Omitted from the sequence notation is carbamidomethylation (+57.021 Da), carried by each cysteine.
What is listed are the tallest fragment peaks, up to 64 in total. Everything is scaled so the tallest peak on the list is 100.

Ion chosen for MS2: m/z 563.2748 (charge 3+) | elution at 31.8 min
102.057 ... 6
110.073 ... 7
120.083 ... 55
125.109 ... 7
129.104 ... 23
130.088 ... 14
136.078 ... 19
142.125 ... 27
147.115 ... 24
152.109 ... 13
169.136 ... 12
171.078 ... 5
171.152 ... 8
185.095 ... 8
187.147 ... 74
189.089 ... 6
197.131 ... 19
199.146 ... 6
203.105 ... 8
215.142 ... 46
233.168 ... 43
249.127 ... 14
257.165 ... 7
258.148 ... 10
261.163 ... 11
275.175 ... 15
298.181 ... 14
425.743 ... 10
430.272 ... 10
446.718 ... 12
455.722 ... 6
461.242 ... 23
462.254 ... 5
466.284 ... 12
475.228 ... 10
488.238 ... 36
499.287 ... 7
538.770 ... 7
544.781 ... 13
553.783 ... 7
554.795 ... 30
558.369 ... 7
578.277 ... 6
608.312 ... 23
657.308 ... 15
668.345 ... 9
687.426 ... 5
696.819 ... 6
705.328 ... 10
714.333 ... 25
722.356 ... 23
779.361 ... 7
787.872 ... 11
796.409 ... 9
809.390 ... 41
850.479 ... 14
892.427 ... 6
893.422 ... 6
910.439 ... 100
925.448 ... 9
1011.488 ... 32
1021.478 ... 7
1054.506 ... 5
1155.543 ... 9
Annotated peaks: {"102.057": "immonium E", "120.083": "immonium F", "129.104": "y1-H2O", "130.088": "y1-NH3", "136.078": "immonium Y", "147.115": "y1", "233.168": "a2", "261.163": "b2", "466.284": "y3", "578.277": "y9²⁺", "657.308": "y11²⁺", "668.345": "y5", "705.328": "y12-H2O²⁺", "714.333": "y12²⁺", "779.361": "y13-NH3²⁺", "787.872": "y13²⁺", "796.409": "y6", "892.427": "b8", "893.422": "b8 13C", "925.448": "y7", "1054.506": "y8", "1155.543": "y9"}
Possible peptides:
1. LFNGTTEEQSDYRK	secure
Modified residues: none
Molecular formula: C72H110N20O27
Theoretical neutral mass: 1686.7849 Da
Mass error: +10.4 ppm
Bond coverage: 10 of 13
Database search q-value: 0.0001
From protein: Acetyltransferase (MX635_07120, A0AAW8R914)
Location: 34-47
Species: Carnobacterium divergens
Measured neutral mass: 1686.803 Da
Looks chimeric with: LTTSNFGEQK [z=2] - b2 215.142, y2 275.175, y4 461.242, y5 608.312, y6 722.356, y7 809.390, y8 910.439, y9 1011.488

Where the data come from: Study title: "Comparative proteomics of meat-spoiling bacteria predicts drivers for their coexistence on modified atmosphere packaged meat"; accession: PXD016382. Sample conditions: material: bacterial cells; medium: meat simulation medium; time: exponential growth phase. Proteins were subjected to digestion with trypsin. The instrument was Q Exactive HF-X, and the fragmentation method was HCD.